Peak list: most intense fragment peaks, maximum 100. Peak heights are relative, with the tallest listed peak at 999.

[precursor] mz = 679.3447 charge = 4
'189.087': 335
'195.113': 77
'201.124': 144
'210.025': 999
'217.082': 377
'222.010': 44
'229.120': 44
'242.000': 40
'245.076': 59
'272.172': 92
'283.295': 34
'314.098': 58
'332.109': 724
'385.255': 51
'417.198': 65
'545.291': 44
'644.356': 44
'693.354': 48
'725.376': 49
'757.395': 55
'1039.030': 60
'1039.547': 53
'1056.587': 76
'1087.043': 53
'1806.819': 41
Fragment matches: 272.17 -> y2 +PR; 385.26 -> y3 +L; 644.36 -> y5 +MQ; 1056.59 -> y9; 757.40 -> y20+++; 217.08 -> b2 +SE; 332.11 -> b3 +D; 314.10 -> b3-H2O; 189.09 -> a2; 195.11 -> internal PP; 201.12 -> internal SL; 229.12 -> internal DL; 245.08 -> internal ED
First choice: SEDLPPPSLNAERHDLGLEMQLPR
Posterior probability: 90%
Explained intensity: 58%
Bonds covered: 7 of 23
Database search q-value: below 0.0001
Protein match: Uncharacterized protein (LtaPh_1911500, A0A640KEZ5)
Protein positions: 67-90
Measured neutral mass: 2713.350 Da
Residues whose order the peaks leave open: S1-E2, P5-D15, L16-E19, M20-Q21, P23-R24

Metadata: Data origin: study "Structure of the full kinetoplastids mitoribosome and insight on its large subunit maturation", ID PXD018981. Species in the dataset: Leishmania tarentolae and Trypanosoma cruzi cruzi. For digestion, trypsin was used. Acquisition details: instrument Q Exactive, fragmentation HCD.